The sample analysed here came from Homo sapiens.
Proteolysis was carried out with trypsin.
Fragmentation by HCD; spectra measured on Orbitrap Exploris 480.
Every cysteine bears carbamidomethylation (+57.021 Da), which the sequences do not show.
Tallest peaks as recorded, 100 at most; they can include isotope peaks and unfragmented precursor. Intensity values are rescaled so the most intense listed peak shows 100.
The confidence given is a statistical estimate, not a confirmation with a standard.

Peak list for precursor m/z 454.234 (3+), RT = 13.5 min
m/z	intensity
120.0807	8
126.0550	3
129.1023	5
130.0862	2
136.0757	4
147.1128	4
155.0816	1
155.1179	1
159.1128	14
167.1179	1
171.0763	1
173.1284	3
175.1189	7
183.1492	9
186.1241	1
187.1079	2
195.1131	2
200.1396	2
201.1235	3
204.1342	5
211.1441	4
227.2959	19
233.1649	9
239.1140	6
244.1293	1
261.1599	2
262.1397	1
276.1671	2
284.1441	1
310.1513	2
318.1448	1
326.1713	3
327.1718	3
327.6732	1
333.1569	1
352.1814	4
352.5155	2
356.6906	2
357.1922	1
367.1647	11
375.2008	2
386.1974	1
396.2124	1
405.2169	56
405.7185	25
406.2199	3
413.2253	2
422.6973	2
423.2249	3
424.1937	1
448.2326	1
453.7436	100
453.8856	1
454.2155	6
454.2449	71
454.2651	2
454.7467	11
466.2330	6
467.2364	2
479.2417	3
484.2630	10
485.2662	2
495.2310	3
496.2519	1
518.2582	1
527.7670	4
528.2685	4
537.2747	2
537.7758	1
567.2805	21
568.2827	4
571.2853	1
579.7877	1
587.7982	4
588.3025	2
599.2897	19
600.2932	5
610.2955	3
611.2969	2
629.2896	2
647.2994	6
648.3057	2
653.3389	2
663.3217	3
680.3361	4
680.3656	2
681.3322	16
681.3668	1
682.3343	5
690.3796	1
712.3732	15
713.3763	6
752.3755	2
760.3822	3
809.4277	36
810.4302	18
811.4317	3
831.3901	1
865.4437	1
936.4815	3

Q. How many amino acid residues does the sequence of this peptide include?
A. 13 residues.

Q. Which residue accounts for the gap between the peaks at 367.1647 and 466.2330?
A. With a residue mass of 99.0684, valine (V) matches the gap of 99.0683.

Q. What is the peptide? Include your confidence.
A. SVTHANALTVM[Dioxidation]GK
Confidence: 90%

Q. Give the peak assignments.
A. y1 +K = 147.1128; y2 +G = 204.1342; y3 +M[Dioxidation] = 367.1647; y4 +V = 466.2330; y5 +T = 567.2805; y5++ = 284.1441; y6 +L = 680.3656; y8 +NA = 865.4437; y9 +A = 936.4815; y10++ +H = 537.2747; y11++ +T = 587.7982; b2 +SV = 187.1079; b5 +THA = 496.2519; b6 +N = 610.2955; b7 +A = 681.3322; b9++ +LT = 448.2326; y1-H2O = 129.1023; y1-NH3 = 130.0862; y2-H2O = 186.1241; b7-H2O = 663.3217; a2 = 159.1128; a7 = 653.3389; internal THA = 310.1513; internal THAN = 424.1937; y4 M+1 = 467.2364; y10++ M+1 = 537.7758; y5 M+1 = 568.2827; y11++ M+1 = 588.3025; b6 M+1 = 611.2969; y6 M+1 = 681.3668; b7 M+1 = 682.3343